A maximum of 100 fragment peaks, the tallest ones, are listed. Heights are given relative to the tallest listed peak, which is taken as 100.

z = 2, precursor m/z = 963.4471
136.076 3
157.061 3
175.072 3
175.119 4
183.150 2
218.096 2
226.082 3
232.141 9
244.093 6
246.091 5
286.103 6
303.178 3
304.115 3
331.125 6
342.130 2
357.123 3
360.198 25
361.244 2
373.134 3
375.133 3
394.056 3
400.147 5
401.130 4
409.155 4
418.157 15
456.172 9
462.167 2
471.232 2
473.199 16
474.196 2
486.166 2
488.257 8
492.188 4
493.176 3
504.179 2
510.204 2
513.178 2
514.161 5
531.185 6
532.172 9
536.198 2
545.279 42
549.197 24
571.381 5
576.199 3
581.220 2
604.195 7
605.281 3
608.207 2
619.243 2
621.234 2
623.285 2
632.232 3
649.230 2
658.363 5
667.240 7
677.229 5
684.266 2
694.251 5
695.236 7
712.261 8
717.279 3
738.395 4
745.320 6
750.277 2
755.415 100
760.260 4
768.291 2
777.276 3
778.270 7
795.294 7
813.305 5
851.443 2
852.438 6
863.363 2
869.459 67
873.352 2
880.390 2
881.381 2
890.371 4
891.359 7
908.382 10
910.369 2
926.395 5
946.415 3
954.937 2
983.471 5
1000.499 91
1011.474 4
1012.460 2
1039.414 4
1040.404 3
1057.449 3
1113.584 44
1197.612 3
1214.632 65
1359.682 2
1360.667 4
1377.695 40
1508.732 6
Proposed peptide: SSENMYTIMNPIGQGAGR
Assignment confidence: 99%
Lower-ranked matches: none close
Modified residues: none | Elemental formula: C79H128N24O28S2 | Precursor error: +1.3 ppm | Intensity explained: 81% | Backbone bonds with an ion: 16 of 17 | Protein match: Single-stranded DNA-binding protein 4 (SSBP4, Q9BWG4) | Position in protein: 285-302
Fragment ions: 755.415 (y8) | 1000.499 (y10) | 869.459 (y9) | 1214.632 (y12) | 1113.584 (y11) | 545.279 (y6) | 1377.695 (y13) | 360.198 (y4) | 549.197 (b5) | 418.157 (b4) | 908.382 (b8-H2O) | 232.141 (y2) | 532.172 (b5-NH3) | 488.257 (y5) | 712.261 (b6) | 795.294 (b7-H2O) | 695.236 (b6-NH3) | 244.093 (internal-EN) | 1508.732 (y14) | 852.438 (y9-NH3) | 286.103 (b3-H2O) | 331.125 (internal-SEN) | 531.185 (b5-H2O) | 813.305 (b7) | 694.251 (b6-H2O) | 658.363 (y7) | 246.091 (internal-NM) | 926.395 (b8) | 400.147 (b4-H2O) | 983.471 (y10-NH3) | 409.155 (internal-NMY) | 175.119 (y1) | 738.395 (y8-NH3) | 401.130 (b4-NH3) | 1039.414 (b9-H2O) | 1360.667 (y13-NH3) | 303.178 (y3) | 226.082 (internal-EN-H2O) | 136.076 (Imm-Y) | 375.133 (internal-ENM) | 1040.404 (b9-NH3) | 304.115 (b3) | 357.123 (internal-ENM-H2O) | 1197.612 (y12-NH3) | 175.072 (b2) | 157.061 (b2-H2O) | 471.232 (y5-NH3) | 218.096 (internal-NM-CO) | 510.204 (internal-NMYT) | 462.167 (internal-SENM) | 954.937 (precursor-NH3^2+) | 684.266 (a6) | 1359.682 (y13-H2O)

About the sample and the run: Species of origin: Homo sapiens. Fragmentation | HCD.